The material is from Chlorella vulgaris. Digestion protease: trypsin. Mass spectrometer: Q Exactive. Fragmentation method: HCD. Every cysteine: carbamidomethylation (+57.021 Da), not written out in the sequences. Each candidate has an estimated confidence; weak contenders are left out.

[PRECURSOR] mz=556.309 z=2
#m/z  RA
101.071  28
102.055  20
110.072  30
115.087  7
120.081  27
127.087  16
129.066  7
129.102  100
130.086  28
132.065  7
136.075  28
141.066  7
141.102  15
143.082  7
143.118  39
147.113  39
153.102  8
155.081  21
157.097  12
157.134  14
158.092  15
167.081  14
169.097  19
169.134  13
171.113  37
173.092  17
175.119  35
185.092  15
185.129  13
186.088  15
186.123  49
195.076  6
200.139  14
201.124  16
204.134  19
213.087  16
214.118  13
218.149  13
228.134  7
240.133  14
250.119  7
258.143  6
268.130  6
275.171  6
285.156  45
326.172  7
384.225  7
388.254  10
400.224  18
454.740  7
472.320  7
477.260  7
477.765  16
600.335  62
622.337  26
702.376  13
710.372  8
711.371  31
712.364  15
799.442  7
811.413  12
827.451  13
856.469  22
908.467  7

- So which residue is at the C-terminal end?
  Lysine (K)

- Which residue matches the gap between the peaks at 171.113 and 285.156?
  The gap is 114.043, which matches asparagine (N), residue mass 114.043.

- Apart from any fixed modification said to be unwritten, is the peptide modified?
  No, nothing to report.

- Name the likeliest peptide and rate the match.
  VANVQPDLAGK
Confidence: 99%

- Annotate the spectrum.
    147.113 y1
  204.134 y2
  275.171 y3
  388.254 y4
  600.335 y6
  171.113 b2
  285.156 b3
  384.225 b4
  129.102 y1-H2O
  130.086 y1-NH3
  186.123 y2-H2O
  258.143 y3-NH3
  711.371 y7-NH3
  153.102 b2-H2O
  268.130 b3-NH3
  143.118 a2
  326.172 internal PDL
  101.071 imm(Q)

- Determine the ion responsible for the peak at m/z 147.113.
  The ion at m/z 147.113 is y1, corresponding to the last residue (K), charge 1+.

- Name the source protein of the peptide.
  Polyadenylate-binding protein (D9Q98_003894, A0A9D4TQT7), residues 571 to 581.

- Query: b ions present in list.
  b2, b3 and b4.

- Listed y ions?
  y1, y2, y3, y4 and y6.